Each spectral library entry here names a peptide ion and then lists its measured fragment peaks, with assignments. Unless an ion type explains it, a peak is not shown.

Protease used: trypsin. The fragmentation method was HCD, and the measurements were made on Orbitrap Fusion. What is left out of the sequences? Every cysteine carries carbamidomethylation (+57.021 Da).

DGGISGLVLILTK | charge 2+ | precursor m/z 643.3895
129.102	8	y1-18
130.086	5	y1-17
143.118	13	internal GI-28
145.060	4	a2
147.112	10	y1
171.113	3	internal GI
173.055	12	b2
197.128	7	internal LT-18
201.123	5	internal IS
212.066	4	b3-18
215.138	4	internal LT
228.134	4	internal GGI
230.077	64	b3
248.160	13	y2
258.145	8	internal GIS
315.166	31	a4
326.244	3	internal LVL
343.161	11	b4
357.214	5	internal SGLV
361.244	25	y3
383.264	5	internal GLVL
402.199	3	a5
430.192	4	b5
469.203	4	b6-18
474.328	12	y4
487.218	3	b6
587.412	13	y5
686.480	15	y6
699.362	3	b8
799.566	5	y7
856.584	28	y8
943.616	100	y9
1056.702	5	y10
Reliability: 0.99

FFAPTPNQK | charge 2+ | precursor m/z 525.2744
120.081	86	imm. F
129.102	57	y1-18
130.086	30	y1-17
147.113	75	y1
267.149	100	a2
295.144	65	b2
342.687	19	y6^2
366.182	9	b3
486.267	46	y4
587.315	9	y5
684.367	48	y6
755.404	42	y7
Reliability: 0.99

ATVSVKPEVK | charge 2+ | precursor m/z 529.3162
129.102	53	y1-18
130.086	22	y1-17
145.097	28	a2
147.113	44	y1
155.081	9	b2-18
159.113	8	internal VS-28
173.092	35	b2
173.128	14	internal TV-28
187.107	12	internal VS
201.123	15	internal TV
227.102	6	internal PE
228.170	10	y2-18
246.181	59	y2
254.150	36	b3-18
326.171	6	internal PEV
341.182	14	b4-18
355.197	5	internal KPE
359.192	9	b4
393.739	29	y7^2
440.250	11	b5-18
443.273	50	y8^2
454.266	14	y4-18
472.276	63	y4
493.798	18	y9^2
520.310	11	precursor-18^2
600.371	28	y5
699.440	23	y6
786.471	100	y7
812.449	19	b8
885.539	40	y8
911.518	6	b9
Reliability: 0.99